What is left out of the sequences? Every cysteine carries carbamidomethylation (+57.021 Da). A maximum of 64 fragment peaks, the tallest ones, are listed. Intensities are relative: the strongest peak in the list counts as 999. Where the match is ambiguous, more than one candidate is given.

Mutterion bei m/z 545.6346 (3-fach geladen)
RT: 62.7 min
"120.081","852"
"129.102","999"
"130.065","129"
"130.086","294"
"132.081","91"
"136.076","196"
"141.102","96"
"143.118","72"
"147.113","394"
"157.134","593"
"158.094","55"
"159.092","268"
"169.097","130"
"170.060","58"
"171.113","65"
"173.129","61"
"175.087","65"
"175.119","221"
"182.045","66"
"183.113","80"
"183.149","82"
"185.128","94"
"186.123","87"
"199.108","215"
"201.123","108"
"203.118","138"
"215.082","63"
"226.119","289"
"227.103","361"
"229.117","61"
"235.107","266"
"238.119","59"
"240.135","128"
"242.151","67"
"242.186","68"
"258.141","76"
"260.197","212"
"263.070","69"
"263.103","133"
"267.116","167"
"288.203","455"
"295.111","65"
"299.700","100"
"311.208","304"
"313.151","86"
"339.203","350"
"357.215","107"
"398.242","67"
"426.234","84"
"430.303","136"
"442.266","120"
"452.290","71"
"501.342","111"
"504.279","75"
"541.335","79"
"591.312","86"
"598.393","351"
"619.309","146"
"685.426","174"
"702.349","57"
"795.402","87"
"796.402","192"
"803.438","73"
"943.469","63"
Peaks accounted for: y1+ (147.113); y2+ (260.197); y4+ (430.303); y5+ (501.342); y6+ (598.393); y6++ (299.700); y7+ (685.426); b2+ (185.128); b4+ (442.266); b5+ (541.335); b7+ (803.438); y1-H2O+ (129.102); y1-NH3+ (130.086); y2-H2O+ (242.186); a2+ (157.134); int. PAG (226.119); int. AGI (242.151); int. SPAG (313.151); int. PAGI (339.203); int. KEV (357.215); int. PAGII (452.290); int. KEVF (504.279); Imm-F (120.081)
Likeliest peptide: AIKEVFDM[Oxidation]SPAGIIK (confidence 99%)
Modified residues: oxidation on M8 | Formula: C74H123N17O22S | Calculated mass: 1633.8749 Da | Bonds covered: 10 of 14 | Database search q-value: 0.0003 | From protein: S-adenosylmethionine synthase (metK, Q73JR4) | Protein positions: 336-350 | Organism: Treponema denticola | Observed mass: 1633.882 Da | Order taken from the database: A1-I2, K3-E4, F6-D7, G12-I13

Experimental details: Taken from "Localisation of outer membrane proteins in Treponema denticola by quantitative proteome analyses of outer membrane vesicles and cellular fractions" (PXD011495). Taxon: Treponema denticola ATCC 35405. Sample details: strain: ATCC 35405. Enzymatic digestion was performed using trypsin. Spectra were acquired by HCD fragmentation; the instrument was Q Exactive.